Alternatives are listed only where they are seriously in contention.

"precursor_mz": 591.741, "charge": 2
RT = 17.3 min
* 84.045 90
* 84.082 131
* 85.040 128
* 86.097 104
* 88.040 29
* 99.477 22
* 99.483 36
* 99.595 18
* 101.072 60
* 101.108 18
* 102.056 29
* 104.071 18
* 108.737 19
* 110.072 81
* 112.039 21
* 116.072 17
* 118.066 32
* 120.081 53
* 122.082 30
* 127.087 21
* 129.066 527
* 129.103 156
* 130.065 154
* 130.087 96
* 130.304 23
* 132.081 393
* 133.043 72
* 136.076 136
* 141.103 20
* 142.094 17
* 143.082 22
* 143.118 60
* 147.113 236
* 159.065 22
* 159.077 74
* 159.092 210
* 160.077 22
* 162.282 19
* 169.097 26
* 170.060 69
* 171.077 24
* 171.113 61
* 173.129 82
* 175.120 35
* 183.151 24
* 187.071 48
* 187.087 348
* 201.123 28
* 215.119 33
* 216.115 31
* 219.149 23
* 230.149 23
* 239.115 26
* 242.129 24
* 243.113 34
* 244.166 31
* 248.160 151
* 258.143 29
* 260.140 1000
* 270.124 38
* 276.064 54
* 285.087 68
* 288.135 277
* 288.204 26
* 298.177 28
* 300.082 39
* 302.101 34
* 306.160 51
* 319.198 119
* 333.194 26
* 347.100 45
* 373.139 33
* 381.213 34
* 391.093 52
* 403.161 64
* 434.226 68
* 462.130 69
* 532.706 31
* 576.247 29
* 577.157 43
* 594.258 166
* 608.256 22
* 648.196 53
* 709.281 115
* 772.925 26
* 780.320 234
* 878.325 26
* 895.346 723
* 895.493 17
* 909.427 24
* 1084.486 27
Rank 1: TWDADC(+57.02)DATK
ID confidence: confident, 99%
Mods: carbamidomethylation on C6; Molecular formula: C48H71N13O20S; Calculated monoisotopic mass: 1181.4659 Da; Neutral mass: 1181.467 Da; Order not fixed by the main ion series: T1-W2
Fragment matches: {"a2": 260.140, "y8": 895.346, "b2": 288.135, "y1": 147.113, "y7": 780.320, "immonium W": 159.092, "y5": 594.258, "y1-H2O": 129.103, "y2": 248.160, "immonium K-NH3": 84.082, "y3": 319.198, "y6": 709.281, "y1-NH3": 130.087, "internal DA-CO": 159.077, "immonium C(cam)": 133.043, "internal DADC(+57.02)": 462.130, "y4": 434.226, "b3": 403.161, "internal DC(+57.02)": 276.064, "internal DC(+57.02)D": 391.093, "internal DA": 187.071, "internal ADC(+57.02)": 347.100, "b2-H2O": 270.124, "internal DAD": 302.101, "y9-NH3²⁺": 532.706, "immonium D": 88.040, "y5-H2O": 576.247, "y8-NH3": 878.325, "y2-H2O": 230.149, "immonium K": 101.108}

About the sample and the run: The protease used was trypsin. The spectra were recorded with HCD fragmentation.